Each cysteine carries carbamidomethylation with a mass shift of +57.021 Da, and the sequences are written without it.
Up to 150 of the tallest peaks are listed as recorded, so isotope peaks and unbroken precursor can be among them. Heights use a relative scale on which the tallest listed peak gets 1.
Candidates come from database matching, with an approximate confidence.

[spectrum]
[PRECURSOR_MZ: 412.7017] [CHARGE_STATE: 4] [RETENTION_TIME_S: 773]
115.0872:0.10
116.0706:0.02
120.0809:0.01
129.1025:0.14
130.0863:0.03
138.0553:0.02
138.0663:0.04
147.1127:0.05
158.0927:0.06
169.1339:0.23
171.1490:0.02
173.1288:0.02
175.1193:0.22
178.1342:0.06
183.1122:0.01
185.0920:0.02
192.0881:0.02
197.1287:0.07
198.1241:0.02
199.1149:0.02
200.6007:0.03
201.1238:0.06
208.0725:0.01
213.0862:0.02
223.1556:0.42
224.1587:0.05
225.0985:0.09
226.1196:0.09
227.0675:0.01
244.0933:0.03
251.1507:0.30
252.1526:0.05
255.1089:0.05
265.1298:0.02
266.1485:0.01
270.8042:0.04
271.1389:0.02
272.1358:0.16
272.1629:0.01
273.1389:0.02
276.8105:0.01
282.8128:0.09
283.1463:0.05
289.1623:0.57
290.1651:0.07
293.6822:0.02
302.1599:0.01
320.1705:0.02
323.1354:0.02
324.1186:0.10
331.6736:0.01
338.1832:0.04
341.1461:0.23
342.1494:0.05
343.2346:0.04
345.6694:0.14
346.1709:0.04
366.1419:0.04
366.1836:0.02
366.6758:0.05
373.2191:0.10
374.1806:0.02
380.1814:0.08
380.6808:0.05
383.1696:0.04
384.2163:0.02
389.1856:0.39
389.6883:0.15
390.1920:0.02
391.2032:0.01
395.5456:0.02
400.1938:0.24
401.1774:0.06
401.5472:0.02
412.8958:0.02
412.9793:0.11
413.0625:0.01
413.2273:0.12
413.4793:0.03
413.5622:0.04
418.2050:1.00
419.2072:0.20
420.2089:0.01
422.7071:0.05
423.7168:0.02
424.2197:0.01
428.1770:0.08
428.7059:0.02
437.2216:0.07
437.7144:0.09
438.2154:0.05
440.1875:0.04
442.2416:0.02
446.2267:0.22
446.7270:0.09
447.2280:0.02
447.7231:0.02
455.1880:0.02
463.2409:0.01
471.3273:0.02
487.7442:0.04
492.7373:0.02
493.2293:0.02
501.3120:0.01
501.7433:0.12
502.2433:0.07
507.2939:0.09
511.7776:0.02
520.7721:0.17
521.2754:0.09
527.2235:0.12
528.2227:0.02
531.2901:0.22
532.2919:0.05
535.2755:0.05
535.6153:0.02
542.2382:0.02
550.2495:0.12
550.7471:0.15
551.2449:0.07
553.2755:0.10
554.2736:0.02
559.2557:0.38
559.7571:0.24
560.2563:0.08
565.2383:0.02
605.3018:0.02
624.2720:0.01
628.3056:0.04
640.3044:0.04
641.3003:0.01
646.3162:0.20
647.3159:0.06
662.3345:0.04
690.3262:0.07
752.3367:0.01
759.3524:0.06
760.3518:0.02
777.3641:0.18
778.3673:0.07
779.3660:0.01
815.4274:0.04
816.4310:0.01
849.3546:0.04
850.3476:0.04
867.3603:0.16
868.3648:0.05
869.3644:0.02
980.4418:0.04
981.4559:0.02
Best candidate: HISSQHSPQDLENR, 99%
Modifications: none
Chemical formula: C67H106N24O25
Explained intensity: 67%
Bond coverage: 11 of 13
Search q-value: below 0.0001
Taxon: Nezara viridula
Residues whose order the peaks leave open: H1-I2, S4-Q5
Labelled peaks: 158.0927 y1-NH3, 173.1288 int(IS-CO), 175.1193 y1, 183.1122 int(IS-H2O), 185.0920 int(SP), 198.1241 int(PQ-CO), 200.6007 y3-H2O++, 201.1238 int(IS), 223.1556 a2, 224.1587 a2 M+1, 225.0985 int(HS), 226.1196 int(PQ), 244.0933 int(QD), 251.1507 b2, 252.1526 b2 M+1, 266.1485 y4++, 272.1358 y2-NH3, 273.1389 y2-NH3 M+1, 289.1623 y2, 290.1651 y2 M+1, 320.1705 b3-H2O, 338.1832 b3, 341.1461 int(PQD), 342.1494 int(PQD) M+1, 345.6694 b6++, 346.1709 b6++ M+1, 380.1814 b7-H2O++, 380.6808 b7-H2O++ M+1, 389.1856 b7++, 389.6883 b7++ M+1, 390.1920 b7++ M+2, 400.1938 y3-H2O, 401.1774 y3-NH3, 418.2050 y3, 419.2072 y3 M+1, 420.2089 y3 M+2, 428.1770 int(SPQD), 428.7059 b8-H2O++, 437.7144 b8++, 438.2154 b8++ M+1, 440.1875 int(SSQH), 492.7373 b9-H2O++, 493.2293 b9-NH3++, 501.7433 b9++, 502.2433 b9++ M+1, 531.2901 y4, 532.2919 y4 M+1, 550.2495 b10-H2O++, 550.7471 b10-NH3++, 551.2449 b10-NH3++ M+1, 553.2755 b5, 554.2736 b5 M+1, 559.2557 b10++, 559.7571 b10++ M+1, 560.2563 b10++ M+2, 628.3056 y5-H2O, 646.3162 y5, 647.3159 y5 M+1, 662.3345 a6, 690.3262 b6, 759.3524 b7-H2O, 760.3518 b7-H2O M+1, 777.3641 b7, 778.3673 b7 M+1, 779.3660 b7 M+2

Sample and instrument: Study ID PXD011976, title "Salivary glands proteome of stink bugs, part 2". Sampled organism(s): Nezara viridula. The sample: material: salivary glands; sex and stage: mature female; extract: soluble protein extract, trypsin digest. Cleaved with trypsin. Acquisition instrument: Q Exactive Plus.